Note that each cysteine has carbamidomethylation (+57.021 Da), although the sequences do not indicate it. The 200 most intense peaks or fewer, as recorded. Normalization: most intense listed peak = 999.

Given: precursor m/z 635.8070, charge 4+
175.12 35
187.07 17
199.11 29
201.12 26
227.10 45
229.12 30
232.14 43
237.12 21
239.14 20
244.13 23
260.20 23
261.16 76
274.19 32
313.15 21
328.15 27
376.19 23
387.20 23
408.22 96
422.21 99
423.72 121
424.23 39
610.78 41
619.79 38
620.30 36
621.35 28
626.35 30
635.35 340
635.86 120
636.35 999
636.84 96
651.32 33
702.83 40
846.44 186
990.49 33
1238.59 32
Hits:
  ANQHTVKEDAGSPSQGSPETMQLK	0.60
Measured neutral mass: 2539.199 Da
Peak labels: y2 +LK = 260.20; y7 = 846.44; y7²⁺ = 423.72; y9 +GS = 990.49; b6 = 651.32; b12 = 1238.59; b12²⁺ = 619.79; b12-H2O²⁺ = 610.78; b14-H2O²⁺ = 702.83; DA internal = 187.07; PE-CO internal = 199.11; TV internal = 201.12; PE internal = 227.10; PSQ internal = 313.15; y7²⁺ isotope = 424.23; b12²⁺ isotope = 620.30

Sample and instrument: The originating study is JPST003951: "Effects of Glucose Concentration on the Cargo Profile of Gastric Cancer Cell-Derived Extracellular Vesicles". Sample: Mus musculus. The sample: strain: GAN-KP gastric cancer cells; material: extracellular vesicles from conditioned medium. Digestion: trypsin. Source instrument: Q Exactive.